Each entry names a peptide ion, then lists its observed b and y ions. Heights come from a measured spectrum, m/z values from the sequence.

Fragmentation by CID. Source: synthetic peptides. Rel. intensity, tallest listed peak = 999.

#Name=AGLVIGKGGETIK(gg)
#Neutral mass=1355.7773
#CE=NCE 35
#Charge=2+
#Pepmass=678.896
M/Z	abundance	ion
242.150	140	b3
261.156	90	y1
320.213	10	b7(2+)
341.218	220	b4
348.724	20	b8(2+)
359.690	20	y6(2+)
374.240	20	y2
377.235	10	b9(2+)
441.756	20	b10(2+)
452.248	50	y8(2+)
454.302	190	b5
475.287	100	y3
492.280	30	b11(2+)
508.790	150	y9(2+)
511.324	60	b6
548.822	60	b12(2+)
558.325	220	y10(2+)
604.330	420	y4
614.867	360	y11(2+)
639.419	30	b7
643.377	250	y12(2+)
661.352	999	y5
696.440	40	b8
718.373	10	y6
753.462	240	b9
846.468	220	y7
882.504	20	b10
903.489	849	y8
983.552	60	b11
1016.573	370	y9
1096.636	60	b12
1115.642	80	y10
1228.726	40	y11

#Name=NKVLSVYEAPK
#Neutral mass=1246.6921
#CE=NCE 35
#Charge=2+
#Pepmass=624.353
M/Z	abundance	ion
243.145	150	b2
244.166	60	y2
315.203	70	y3
342.214	300	b3
444.245	30	y4
455.298	160	b4
542.330	30	b5
567.332	100	y10(2+)
607.309	180	y5
641.398	40	b6
706.377	70	y6
793.409	370	y7
804.461	20	b7
906.493	999	y8
933.504	80	b8
1004.541	80	b9
1005.562	719	y9

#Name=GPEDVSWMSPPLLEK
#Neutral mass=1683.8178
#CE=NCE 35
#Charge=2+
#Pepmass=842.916
M/Z	abundance	ion
276.155	30	y2
284.124	10	b3
389.239	150	y3
399.151	60	b4
498.219	120	b5
502.324	10	y4
550.794	70	y9(2+)
585.251	40	b6
599.376	80	y5
643.844	20	y11(2+)
696.429	999	y6
701.358	40	y12(2+)
765.879	30	y13(2+)
771.331	130	b7
783.461	60	y7
902.371	40	b8
914.502	210	y8
989.403	430	b9
1086.456	40	b10
1100.581	140	y9
1183.509	10	b11
1187.613	420	y10
1286.681	40	y11
1296.593	180	b12
1401.708	20	y12
1409.677	150	b13
1538.720	80	b14

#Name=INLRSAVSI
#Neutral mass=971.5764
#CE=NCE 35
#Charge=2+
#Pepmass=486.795
M/Z	abundance	ion
219.134	519	y2
228.134	120	b2
318.202	40	y3
328.198	10	b6(2+)
341.218	40	b3
373.232	20	y7(2+)
377.732	40	b7(2+)
389.239	20	y4
421.248	300	b8(2+)
430.253	50	y8(2+)
476.271	20	y5
497.319	60	b4
584.352	30	b5
632.373	150	y6
655.389	130	b6
745.457	220	y7
754.457	999	b7
841.489	230	b8
859.500	100	y8

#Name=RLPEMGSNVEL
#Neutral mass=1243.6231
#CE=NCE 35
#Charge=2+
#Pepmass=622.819
M/Z	abundance	ion
261.145	60	y2
270.192	50	b2
360.213	20	y3
443.216	20	b8(2+)
474.256	30	y4
492.750	350	b9(2+)
496.288	100	b4
557.271	999	b10(2+)
561.288	20	y5
684.350	20	b6
749.350	60	y7
771.382	40	b7
885.425	70	b8
975.445	50	y9
984.493	330	b9
1113.536	50	b10

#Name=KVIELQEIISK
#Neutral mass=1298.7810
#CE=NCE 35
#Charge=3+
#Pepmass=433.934
M/Z	abundance	ion
147.113	40	y1
228.171	30	b2
230.660	30	y4(2+)
234.145	220	y2
235.652	40	b4(2+)
292.194	90	b5(2+)
295.181	60	y5(2+)
341.255	210	b3
347.229	460	y3
356.224	699	b6(2+)
359.211	250	y6(2+)
415.753	150	y7(2+)
420.745	400	b7(2+)
460.313	330	y4
470.297	500	b4
477.287	280	b8(2+)
480.274	80	y8(2+)
533.829	250	b9(2+)
536.816	70	y9(2+)
577.345	120	b10(2+)
583.381	430	b5
586.350	30	y10(2+)
589.356	999	y5
711.440	90	b6
717.414	160	y6
840.483	90	b7
953.567	30	b8

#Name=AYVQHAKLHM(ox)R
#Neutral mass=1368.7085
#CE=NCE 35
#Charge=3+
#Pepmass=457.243
M/Z	abundance	ion
235.108	120	b2
286.652	20	y4(2+)
334.176	20	b3
350.700	20	y5(2+)
386.218	40	y6(2+)
399.716	10	b7(2+)
518.777	110	y8(2+)
524.788	10	b9(2+)
568.311	999	y9(2+)
572.297	30	y4
599.294	10	b5
649.843	130	y10(2+)
700.392	10	y5
798.426	10	b7

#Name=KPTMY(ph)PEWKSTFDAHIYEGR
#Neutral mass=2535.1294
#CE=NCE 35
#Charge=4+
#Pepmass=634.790
M/Z	abundance	ion
226.155	170	b2
232.140	160	y2
361.183	50	y3
387.698	140	y6(2+)
414.519	30	b9(3+)
423.217	999	y7(2+)
443.530	10	b10(3+)
458.243	40	b4
464.188	20	b7(2+)
475.237	30	y12(3+)
477.212	20	b11(3+)
480.730	10	y8(2+)
524.246	539	y4
526.235	40	b12(3+)
537.263	709	y13(3+)
554.265	50	y9(2+)
557.227	20	b8(2+)
564.577	20	b13(3+)
580.278	30	y14(3+)
588.256	20	b14(3+)
604.788	40	y10(2+)
612.629	80	y15(3+)
621.275	60	b9(2+)
637.330	180	y5
648.304	210	y11(2+)
671.637	70	b16(3+)
693.638	40	y16(3+)
701.273	50	b5
712.352	110	y12(2+)
715.315	10	b11(2+)
725.992	30	b17(3+)
737.319	80	y17(3+)
769.006	120	b18(3+)
771.001	430	y18(3+)
774.389	230	y6
788.849	30	b12(2+)
798.326	210	b6
803.352	579	y19(3+)
805.392	60	y13(2+)
845.426	50	y7
846.362	310	b13(2+)
881.881	40	b14(2+)
918.439	150	y15(2+)
927.368	140	b7
950.410	20	b15(2+)
960.453	20	y8
1039.954	20	y16(2+)
1105.474	20	y17(2+)
1113.448	60	b8